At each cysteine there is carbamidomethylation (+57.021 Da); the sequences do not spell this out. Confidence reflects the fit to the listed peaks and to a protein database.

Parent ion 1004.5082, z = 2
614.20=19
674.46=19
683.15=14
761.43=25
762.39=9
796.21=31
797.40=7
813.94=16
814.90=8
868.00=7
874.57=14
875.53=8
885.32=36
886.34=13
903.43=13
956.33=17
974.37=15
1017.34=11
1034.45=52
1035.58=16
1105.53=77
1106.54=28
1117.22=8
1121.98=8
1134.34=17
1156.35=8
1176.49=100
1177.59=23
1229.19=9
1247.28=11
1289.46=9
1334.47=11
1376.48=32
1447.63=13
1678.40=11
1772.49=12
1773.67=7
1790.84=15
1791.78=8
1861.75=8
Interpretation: SISCIASLAACLSDDLLAK
Assignment confidence: 0.99
Mass error: +0.1 ppm | Backbone bonds with an ion: 11 of 18 | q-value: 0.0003 | Precursor neutral mass: 2007.002 Da
What each peak is: 614.20 (b6-H2O), 674.46 (y6), 761.43 (y7), 762.39 (y7+i), 874.57 (y8), 875.53 (y8+i), 885.32 (b9-H2O), 886.34 (b9-H2O+i), 903.43 (b9), 956.33 (b10-H2O), 974.37 (b10), 1017.34 (y9-NH3), 1034.45 (y9), 1035.58 (y9+i), 1105.53 (y10), 1106.54 (y10+i), 1134.34 (b11), 1176.49 (y11), 1177.59 (y11+i), 1289.46 (y12), 1334.47 (b13), 1376.48 (y13), 1447.63 (y14), 1790.84 (b17), 1791.78 (b17+i), 1861.75 (b18)

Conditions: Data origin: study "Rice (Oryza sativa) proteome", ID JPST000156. The specimen is from Oryza sativa. Sample conditions: material: undifferentiated cultured cells; extract: tryptic digest. Protein cleavage by trypsin. Instrument | LTQ Orbitrap. Fragment tolerance: 0.5 m/z.